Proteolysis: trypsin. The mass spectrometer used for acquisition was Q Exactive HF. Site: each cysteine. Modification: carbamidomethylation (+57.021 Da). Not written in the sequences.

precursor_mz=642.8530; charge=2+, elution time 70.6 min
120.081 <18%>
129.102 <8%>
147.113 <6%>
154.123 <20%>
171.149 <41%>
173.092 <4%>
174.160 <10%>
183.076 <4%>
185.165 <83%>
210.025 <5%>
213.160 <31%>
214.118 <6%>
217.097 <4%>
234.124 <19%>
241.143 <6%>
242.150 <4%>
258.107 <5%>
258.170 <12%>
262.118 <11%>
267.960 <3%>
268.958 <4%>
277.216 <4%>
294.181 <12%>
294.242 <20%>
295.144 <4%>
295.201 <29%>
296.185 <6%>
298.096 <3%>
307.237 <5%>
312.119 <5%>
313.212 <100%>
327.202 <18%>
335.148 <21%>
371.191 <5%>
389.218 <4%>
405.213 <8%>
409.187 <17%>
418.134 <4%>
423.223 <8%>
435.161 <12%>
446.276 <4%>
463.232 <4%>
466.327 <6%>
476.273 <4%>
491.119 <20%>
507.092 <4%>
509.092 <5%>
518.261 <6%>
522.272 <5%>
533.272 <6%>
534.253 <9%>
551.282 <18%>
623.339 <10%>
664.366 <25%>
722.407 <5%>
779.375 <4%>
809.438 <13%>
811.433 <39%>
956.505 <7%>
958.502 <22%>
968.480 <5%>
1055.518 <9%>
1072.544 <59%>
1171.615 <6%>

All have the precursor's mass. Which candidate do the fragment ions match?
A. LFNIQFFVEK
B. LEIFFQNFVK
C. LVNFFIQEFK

Candidate C, LVNFFIQEFK. Matched b and y ions stand at 2 for A, 2 for B and 11 for C.

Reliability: 0.99
Ion assignments: 120.081 (imm F) | 129.102 (y1-H2O) | 147.113 (y1) | 185.165 (a2) | 213.160 (b2) | 214.118 (internal VN) | 234.124 (internal NF-CO) | 242.150 (internal IQ) | 258.107 (internal QE) | 262.118 (internal NF) | 294.181 (y2) | 295.144 (internal FF) | 327.202 (b3) | 371.191 (internal IQE) | 389.218 (internal FIQ) | 405.213 (y3-H2O) | 409.187 (internal NFF) | 423.223 (y3) | 518.261 (internal FIQE) | 522.272 (internal NFFI) | 533.272 (y4-H2O) | 534.253 (y4-NH3) | 551.282 (y4) | 664.366 (y5) | 811.433 (y6) | 958.502 (y7) | 1055.518 (y8-NH3) | 1072.544 (y8) | 1171.615 (y9)